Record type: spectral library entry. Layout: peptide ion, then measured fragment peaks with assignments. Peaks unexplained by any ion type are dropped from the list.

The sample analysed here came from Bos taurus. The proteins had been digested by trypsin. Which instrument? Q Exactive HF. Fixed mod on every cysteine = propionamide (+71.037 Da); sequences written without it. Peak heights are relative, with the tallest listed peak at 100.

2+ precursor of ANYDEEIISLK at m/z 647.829
102.055  19 (imm. E)
129.102  61 (y1-H2O)
130.087  46 (y1-NH3)
136.076  100 (imm. Y)
147.113  83 (y1)
158.094  16 (a2)
169.061  32 (b2-NH3)
173.128  32 (internal-IS-CO)
186.087  75 (b2)
201.123  29 (internal-IS)
260.197  16 (y2)
347.231  42 (y3)
460.314  17 (y4)
573.391  19 (y5)
946.506  34 (y8)
1109.576  23 (y9)
How sure: 99%

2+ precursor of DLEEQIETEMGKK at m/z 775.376
129.102  78 (y1-H2O)
130.087  37 (y1-NH3)
147.113  50 (y1)
201.123  100 (a2)
229.118  56 (b2)
358.161  21 (b3)
463.269  26 (y4)
693.363  25 (y6)
822.396  38 (y7)
935.490  37 (y8)
1046.522  23 (y9-NH3)
1063.551  22 (y9)
1192.595  20 (y10)
How sure: 99%

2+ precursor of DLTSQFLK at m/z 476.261
74.061  5 (imm. T)
84.045  11 (imm. Q-NH3)
84.081  16 (imm. K-NH3)
86.097  96 (imm. L/I)
88.040  9 (a1)
101.072  6 (imm. Q)
120.081  20 (imm. F)
129.102  18 (y1-H2O)
130.087  13 (y1-NH3)
147.113  22 (y1)
201.123  100 (a2)
229.118  21 (b2)
260.197  6 (y2)
407.267  5 (y3)
464.214  5 (internal-TSQF)
467.252  4 (prec-H2O(2+))
535.327  4 (y4)
622.357  11 (y5)
723.404  25 (y6)
How sure: 99%